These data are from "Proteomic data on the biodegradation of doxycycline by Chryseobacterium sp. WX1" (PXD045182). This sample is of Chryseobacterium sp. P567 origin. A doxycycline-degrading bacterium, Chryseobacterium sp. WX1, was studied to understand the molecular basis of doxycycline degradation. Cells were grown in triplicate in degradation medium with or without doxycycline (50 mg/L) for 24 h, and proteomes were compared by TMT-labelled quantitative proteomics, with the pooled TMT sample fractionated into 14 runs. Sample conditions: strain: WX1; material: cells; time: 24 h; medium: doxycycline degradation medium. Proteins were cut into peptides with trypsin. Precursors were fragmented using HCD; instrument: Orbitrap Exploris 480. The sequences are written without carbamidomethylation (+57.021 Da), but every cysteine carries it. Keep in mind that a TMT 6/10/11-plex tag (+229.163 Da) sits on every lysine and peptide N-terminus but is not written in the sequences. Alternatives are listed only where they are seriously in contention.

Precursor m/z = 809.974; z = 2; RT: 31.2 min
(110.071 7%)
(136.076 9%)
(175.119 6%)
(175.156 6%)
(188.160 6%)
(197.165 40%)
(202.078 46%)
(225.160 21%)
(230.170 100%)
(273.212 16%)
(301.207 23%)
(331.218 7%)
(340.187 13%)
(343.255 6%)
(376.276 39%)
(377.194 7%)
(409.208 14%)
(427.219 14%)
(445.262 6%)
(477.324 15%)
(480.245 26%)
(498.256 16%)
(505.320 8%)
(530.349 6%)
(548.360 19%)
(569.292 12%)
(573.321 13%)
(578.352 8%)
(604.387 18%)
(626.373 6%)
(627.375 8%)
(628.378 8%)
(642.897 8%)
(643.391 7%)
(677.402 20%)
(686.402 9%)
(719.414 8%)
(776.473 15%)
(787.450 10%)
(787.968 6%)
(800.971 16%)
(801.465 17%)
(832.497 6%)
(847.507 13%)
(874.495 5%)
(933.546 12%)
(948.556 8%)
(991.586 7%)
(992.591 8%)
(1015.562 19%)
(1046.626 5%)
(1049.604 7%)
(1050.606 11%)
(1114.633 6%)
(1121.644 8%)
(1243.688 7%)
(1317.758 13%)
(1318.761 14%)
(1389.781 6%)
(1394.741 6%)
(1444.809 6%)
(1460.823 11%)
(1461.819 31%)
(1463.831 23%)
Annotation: y1 +K at 376.276, y2 +E at 505.320, y3 +V at 604.387, y4 +D at 719.414, y5 +L at 832.497, y6 +T at 933.546, y7 +L at 1046.626, b1 +T at 331.218, b2 +N at 445.262, b3 +Q at 573.321, b4 +L at 686.402, b5 +T at 787.450, b7 +LD at 1015.562, b8 +V at 1114.633, parent-H2O^2 at 800.971, parent-NH3^2 at 801.465, intact tag at 230.170
Proposed peptides:
#1 TNQLTLDVEK: 0.99
Modified residues: only the fixed ones | Monoisotopic mass: 1617.9343 Da | Explained intensity: 33% | Bond coverage: 9 of 9 | Observed mass: 1617.933 Da | Residues whose order the peaks leave open: none